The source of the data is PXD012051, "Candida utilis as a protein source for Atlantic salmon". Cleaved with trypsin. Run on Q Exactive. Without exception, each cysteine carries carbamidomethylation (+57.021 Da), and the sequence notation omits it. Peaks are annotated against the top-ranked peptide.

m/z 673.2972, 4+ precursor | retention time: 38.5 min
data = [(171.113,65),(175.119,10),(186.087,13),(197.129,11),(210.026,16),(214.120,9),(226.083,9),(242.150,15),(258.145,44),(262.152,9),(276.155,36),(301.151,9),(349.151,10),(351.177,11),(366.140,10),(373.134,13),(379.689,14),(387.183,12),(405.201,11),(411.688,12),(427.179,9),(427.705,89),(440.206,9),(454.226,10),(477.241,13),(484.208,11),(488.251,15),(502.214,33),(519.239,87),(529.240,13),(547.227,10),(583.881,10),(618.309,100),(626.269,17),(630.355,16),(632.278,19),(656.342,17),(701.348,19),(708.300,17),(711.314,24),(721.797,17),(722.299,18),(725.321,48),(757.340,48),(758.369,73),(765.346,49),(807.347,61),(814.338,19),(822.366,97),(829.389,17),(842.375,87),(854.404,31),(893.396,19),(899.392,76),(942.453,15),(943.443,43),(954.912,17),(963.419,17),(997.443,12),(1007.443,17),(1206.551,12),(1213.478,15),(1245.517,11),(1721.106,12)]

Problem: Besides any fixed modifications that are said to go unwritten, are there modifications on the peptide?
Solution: Yes; oxidation on M19.

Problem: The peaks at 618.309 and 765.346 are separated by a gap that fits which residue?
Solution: The gap comes to 147.037. The residue that fits is methionine (M) with oxidation, residue mass 147.035.

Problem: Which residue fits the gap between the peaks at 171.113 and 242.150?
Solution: The two peaks differ by 71.037; this matches alanine (A), residue mass 71.037.

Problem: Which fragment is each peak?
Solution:
276.16 → y2 +EK
405.20 → y3 +E
519.24 → y4 +N
618.31 → y5 +V
765.35 → y6 +M(ox)
822.37 → y7 +G
411.69 → y7^2
893.40 → y8 +A
1007.44 → y9 +N
171.11 → b2 +GL
242.15 → b3 +A
632.28 → b12^2
725.32 → b13^2 +W
842.38 → b15^2 +YA
899.39 → b16^2 +N
963.42 → b18^2 +AG
258.15 → y2-H2O
387.18 → y3-H2O
502.21 → y4-NH3
701.35 → y6-CH4SO
758.37 → y7-CH4SO
379.69 → y7-CH4SO^2
943.44 → y9-CH4SO
454.23 → b5-H2O
954.91 → b18-NH3^2
186.09 → internal AN
214.12 → internal VN
301.15 → internal GKD
349.15 → internal YAN
373.13 → internal NEE

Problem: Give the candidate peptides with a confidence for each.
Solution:
- GLATEGKDHCHGWYANAGM(ox)VNEEK | 99%

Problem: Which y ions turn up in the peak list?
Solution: y2, y3, y4, y5, y6, y7, y8 and y9.

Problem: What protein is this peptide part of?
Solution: Complement C4 (LOC106573398, A0ABM3EVL7), residues 1216 to 1239.

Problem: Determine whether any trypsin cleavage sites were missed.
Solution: After K7; 1 in total.